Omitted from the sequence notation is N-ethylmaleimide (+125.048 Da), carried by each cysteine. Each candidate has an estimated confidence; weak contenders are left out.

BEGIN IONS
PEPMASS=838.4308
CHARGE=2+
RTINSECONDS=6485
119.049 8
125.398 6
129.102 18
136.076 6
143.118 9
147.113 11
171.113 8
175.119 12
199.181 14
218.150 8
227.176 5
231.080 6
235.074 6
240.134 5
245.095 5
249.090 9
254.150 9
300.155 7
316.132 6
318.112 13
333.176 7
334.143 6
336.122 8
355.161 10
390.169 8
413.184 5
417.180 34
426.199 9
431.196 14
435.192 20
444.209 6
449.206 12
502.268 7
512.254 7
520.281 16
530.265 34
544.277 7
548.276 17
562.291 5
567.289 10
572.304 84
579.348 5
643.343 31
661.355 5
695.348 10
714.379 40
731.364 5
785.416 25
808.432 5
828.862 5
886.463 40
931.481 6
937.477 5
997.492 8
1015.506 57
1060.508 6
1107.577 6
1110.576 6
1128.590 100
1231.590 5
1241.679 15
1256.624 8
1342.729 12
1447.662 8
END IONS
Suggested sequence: VSM[Oxidation]TIIETAAAPAADAK
Assignment confidence: almost certain
Next best: none
Modified residues: oxidation on M3
Bond coverage: 12 of 16
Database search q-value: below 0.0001
Protein: Muscle-specific protein 300 kDa (Msp300, M9MRD1)
Residues: 9378-9394
Organism: Drosophila melanogaster
Labelled peaks: y1+ (147.113) | y2+ (218.150) | y3+ (333.176) | y6+ (572.304) | y7+ (643.343) | y8+ (714.379) | y9+ (785.416) | y10+ (886.463) | y11+ (1015.506) | y12+ (1128.590) | y13+ (1241.679) | y14+ (1342.729) | b3+ (334.143) | b4+ (435.192) | b5+ (548.276) | b6+ (661.355) | y1-H2O+ (129.102) | y11-H2O+ (997.492) | y12-H2O+ (1110.576) | b3-H2O+ (316.132) | b4-H2O+ (417.180) | b5-H2O+ (530.265) | a5+ (520.281) | int II-CO (199.181) | int II (227.176) | int M[Oxidation]T-H2O (231.080) | int SM[Oxidation] (235.074) | int AAP (240.134) | int M[Oxidation]T (249.090) | int SM[Oxidation]T-H2O (318.112) | int SM[Oxidation]T (336.122) | int PAAD (355.161) | int PAADA (426.199) | int SM[Oxidation]TI (449.206)

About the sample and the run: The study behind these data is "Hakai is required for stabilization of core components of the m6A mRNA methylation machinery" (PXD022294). The sample analysed here came from Drosophila melanogaster. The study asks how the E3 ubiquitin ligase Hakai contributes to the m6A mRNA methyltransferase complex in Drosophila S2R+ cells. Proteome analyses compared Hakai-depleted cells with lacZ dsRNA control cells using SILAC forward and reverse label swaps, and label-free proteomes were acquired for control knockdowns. Peptides were produced with trypsin as the protease. Peptides were fragmented with HCD and the spectra were recorded on Q Exactive Plus.